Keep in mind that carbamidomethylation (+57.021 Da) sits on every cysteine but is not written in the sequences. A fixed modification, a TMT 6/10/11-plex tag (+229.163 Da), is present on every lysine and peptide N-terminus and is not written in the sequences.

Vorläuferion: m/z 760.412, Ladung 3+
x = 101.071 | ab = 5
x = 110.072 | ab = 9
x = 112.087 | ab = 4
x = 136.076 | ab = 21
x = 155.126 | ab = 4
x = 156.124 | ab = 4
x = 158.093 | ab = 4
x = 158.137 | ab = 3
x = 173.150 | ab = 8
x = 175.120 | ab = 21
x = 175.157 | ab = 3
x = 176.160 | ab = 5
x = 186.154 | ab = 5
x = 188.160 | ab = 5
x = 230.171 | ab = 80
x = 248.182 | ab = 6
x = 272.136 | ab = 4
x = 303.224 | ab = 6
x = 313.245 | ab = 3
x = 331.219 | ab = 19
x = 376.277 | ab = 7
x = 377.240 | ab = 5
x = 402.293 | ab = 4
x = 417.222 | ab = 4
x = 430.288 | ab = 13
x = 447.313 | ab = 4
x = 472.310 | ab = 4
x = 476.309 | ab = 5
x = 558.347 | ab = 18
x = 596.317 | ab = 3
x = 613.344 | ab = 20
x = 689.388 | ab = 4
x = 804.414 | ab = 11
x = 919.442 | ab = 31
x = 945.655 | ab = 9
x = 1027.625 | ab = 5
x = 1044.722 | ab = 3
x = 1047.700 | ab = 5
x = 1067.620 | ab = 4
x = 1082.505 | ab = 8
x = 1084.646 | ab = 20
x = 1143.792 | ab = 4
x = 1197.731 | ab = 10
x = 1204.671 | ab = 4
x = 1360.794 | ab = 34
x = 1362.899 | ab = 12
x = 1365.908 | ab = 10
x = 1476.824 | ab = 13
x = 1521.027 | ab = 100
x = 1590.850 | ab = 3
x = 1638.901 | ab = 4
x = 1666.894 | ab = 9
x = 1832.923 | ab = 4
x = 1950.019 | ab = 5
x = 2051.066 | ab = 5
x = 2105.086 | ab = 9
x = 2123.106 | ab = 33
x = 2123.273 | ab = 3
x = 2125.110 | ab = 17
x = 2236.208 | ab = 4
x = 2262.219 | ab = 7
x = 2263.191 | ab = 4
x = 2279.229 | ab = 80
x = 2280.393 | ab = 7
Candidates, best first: {"TVQMDDYLGGKPVQNR": 0.99}
Modifications: only the fixed ones | Elemental formula: C93[13C]8H165N25[15N]2O30S | Calculated mass: 2278.2145 Da | Intensity explained: 58% | Cleavages seen: 12 of 15 | Source protein: Scinderin (SCIN, Q9Y6U3) | Position in protein: 82-97 | Taxon: Homo sapiens | Termini: one end was not made by the enzyme | Residues the ladder does not order: G10-K11, P12-V13, Q14-N15
Ions assigned:
- Imm-Q, 101.07
- Imm-R-NH3, 112.09
- Imm-Y, 136.08
- y1-NH3, 158.09
- y1, 175.12
- tag ion, 230.17
- y2-NH3, 272.14
- a1, 303.22
- b1, 331.22
- a2, 402.29
- y3, 417.22
- b2, 430.29
- internal-GGK, 472.31
- b3, 558.35
- y5-NH3, 596.32
- y5, 613.34
- b4, 689.39
- b5, 804.41
- b6, 919.44
- y7, 1027.63
- y8-NH3, 1067.62
- b7, 1082.51
- y8, 1084.65
- y9, 1197.73
- y10, 1360.79
- y12, 1590.85
- a11, 1638.90
- b11, 1666.89
- y14-NH3, 1832.92
- precursor, 2279.23

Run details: The sample material stems from Homo sapiens. Sample conditions: strain: iPSC line with NKX2-1 GFP and SFTPC tdTomato reporters; material: iPSC-derived alveolar epithelial type 2 cells; genotype: doxycycline-inducible KRAS G12D in AAVS1; extract: whole proteome; tmt mix: doxycycline vs vehicle. The protein sample was treated with trypsin for digestion. Instrument used: Q Exactive HF-X. The software merged each recognised isotope cluster into one peak at charge 1.